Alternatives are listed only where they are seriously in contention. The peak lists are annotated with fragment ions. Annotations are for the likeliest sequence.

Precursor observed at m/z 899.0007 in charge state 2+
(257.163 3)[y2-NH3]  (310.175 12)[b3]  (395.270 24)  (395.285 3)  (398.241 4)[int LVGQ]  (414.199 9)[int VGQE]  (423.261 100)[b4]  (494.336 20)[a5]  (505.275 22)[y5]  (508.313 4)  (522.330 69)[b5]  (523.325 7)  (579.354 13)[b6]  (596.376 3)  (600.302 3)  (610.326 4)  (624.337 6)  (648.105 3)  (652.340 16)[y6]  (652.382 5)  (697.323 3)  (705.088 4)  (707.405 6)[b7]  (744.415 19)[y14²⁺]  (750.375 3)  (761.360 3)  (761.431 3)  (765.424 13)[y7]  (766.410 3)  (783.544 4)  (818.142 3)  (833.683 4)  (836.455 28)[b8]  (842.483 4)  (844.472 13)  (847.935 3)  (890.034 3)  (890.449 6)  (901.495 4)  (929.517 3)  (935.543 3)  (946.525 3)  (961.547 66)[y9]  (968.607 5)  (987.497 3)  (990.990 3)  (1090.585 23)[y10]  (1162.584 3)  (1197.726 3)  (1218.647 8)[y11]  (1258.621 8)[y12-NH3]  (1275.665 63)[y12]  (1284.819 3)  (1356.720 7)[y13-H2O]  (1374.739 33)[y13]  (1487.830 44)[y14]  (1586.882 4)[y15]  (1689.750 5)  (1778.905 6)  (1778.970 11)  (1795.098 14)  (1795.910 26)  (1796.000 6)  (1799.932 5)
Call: (-17.03)-QVVLVGQEPVLFSGSVR
Conf.: 99%
Close rivals: none found
Modifications: cyclisation to pyroglutamate on the N-terminus; Formula: C82H133N21O24; Theoretical neutral mass: 1795.9832 Da; Error: +2.0 ppm; Intensity explained: 72%; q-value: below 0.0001; Precursor neutral mass: 1795.987 Da

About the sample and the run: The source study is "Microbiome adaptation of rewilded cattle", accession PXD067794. Sample origin: Bos taurus. The sample: material: feces; setting: rewilded free-ranging herd, forest and coastal foraging; extract: microbial cell protein, in-gel tryptic digest. For digestion, trypsin was used. For these measurements the instrument was timsTOF Pro.